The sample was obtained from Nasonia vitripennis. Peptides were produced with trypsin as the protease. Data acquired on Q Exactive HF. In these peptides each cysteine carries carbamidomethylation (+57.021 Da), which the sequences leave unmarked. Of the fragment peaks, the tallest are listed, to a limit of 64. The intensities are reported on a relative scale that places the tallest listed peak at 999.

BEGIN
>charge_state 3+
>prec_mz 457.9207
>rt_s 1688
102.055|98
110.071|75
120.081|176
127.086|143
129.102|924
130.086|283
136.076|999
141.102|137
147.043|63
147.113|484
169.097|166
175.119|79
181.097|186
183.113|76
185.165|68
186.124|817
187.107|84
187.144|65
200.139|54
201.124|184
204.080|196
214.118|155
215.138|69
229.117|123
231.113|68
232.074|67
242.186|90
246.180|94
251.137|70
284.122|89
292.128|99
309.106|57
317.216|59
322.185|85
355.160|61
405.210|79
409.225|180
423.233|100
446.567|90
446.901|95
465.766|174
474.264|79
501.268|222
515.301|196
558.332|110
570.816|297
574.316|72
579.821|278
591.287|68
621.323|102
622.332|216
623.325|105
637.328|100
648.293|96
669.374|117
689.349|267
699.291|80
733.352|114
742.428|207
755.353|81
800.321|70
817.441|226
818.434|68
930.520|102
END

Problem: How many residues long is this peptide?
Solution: 12 amino acid residues.

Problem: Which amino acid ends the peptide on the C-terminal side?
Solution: K, that is, lysine.

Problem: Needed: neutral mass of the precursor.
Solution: The value is 1370.740 Da, the product of (m/z − 1.00728) and 3.

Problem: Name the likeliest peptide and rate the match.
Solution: NVEVLKDQEAVK (0.99)

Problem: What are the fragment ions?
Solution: 129.102 is y1-H2O | 186.124 is a2 | 147.113 is y1 | 570.816 is y10-H2O(2+) | 130.086 is y1-NH3 | 579.821 is y10(2+) | 689.349 is y6 | 817.441 is y7 | 515.301 is y9(2+) | 409.225 is y7(2+) | 465.766 is y8(2+) | 214.118 is b2 | 930.520 is y8 | 102.055 is imm E | 246.180 is y2 | 574.316 is y5 | 317.216 is y3

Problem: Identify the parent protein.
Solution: Exportin-1 (100113768, A0A7M7HDB8), residues 665 to 676.